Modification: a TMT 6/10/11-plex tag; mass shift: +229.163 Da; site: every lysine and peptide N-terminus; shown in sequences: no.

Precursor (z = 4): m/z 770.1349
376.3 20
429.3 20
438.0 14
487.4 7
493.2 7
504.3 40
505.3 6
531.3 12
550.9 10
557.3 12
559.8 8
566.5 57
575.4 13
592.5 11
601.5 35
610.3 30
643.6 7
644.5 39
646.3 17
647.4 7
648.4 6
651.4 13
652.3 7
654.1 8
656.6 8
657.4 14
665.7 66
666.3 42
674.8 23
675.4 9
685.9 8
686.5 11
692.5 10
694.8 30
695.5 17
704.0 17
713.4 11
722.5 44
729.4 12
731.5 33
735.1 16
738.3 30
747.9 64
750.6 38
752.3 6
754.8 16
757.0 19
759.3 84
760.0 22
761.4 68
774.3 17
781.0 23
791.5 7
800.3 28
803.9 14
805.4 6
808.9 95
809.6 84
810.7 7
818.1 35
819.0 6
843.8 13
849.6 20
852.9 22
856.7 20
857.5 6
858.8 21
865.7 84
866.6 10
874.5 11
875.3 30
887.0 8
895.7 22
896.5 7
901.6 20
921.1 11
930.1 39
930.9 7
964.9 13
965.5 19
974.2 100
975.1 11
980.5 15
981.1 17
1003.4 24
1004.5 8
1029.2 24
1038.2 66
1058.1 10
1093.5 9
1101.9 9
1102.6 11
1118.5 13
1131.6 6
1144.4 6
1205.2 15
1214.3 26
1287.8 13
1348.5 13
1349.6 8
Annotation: -
Best match: none found
Neutral mass: 3076.510 Da

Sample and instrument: Source species: Homo sapiens. The proteins were cleaved with trypsin. How were the spectra acquired? On Orbitrap Fusion Lumos, using CID. Fragments were measured at unit resolution, so match them within 0.5 m/z.